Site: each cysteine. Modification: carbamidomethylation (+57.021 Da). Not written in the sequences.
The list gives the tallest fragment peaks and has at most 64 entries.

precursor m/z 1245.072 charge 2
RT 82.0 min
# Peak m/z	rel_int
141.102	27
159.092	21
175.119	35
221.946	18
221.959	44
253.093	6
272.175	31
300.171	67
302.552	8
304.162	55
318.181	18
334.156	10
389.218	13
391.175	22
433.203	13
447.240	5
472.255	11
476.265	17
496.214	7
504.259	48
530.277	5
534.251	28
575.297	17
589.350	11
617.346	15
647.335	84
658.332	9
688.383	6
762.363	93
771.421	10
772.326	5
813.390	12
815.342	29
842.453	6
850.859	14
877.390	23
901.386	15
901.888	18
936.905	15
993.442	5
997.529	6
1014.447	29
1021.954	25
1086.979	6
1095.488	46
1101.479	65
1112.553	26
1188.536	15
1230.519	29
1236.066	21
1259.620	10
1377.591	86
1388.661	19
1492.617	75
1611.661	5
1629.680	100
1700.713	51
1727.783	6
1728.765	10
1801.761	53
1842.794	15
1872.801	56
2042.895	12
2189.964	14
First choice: IWFGIATAHDFESHDDITEER
Confidence in the match: high, 99%
Modified residues: none
Intensity explained: 90%
Explained peaks:
y13 1629.680
y6 762.363
y11 1377.591
y5 647.335
y12 1492.617
b2 300.171
y9 1101.479
y16 1872.801
y2 304.162
y15 1801.761
y14 1700.713
b4 504.259
y19++ 1095.488
y1 175.119
a2 272.175
y13++ 815.342
y8 1014.447
y10 1230.519
y4 534.251
b10 1112.553
y18++ 1021.954
y7 877.390
internal WFG 391.175
parent-H2O++ 1236.066
Imm-W 159.092
b12 1388.661
y15++ 13C 901.888
internal FGI 318.181
a4 476.265
y15++ 901.386
y20++ 1188.536
b16 1842.794
y16++ 936.905
b5 617.346
y19 2189.964
y14++ 850.859
internal FGIA 389.218
y3 433.203
y18 2042.895
a5 589.350
b11 1259.620
internal WF 334.156
b7-H2O 771.421
internal HD 253.093
b15 1727.783
b9 997.529
y19-NH3++ 1086.979
b6 688.383
b8-H2O 842.453
y17++ 993.442
y13-H2O 1611.661
b3 447.240

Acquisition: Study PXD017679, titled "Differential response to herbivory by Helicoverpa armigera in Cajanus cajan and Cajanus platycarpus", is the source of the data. Material from Cajanus cajan was analysed. Sample conditions: material: leaf. For digestion, trypsin was used. Spectra from Q Exactive HF.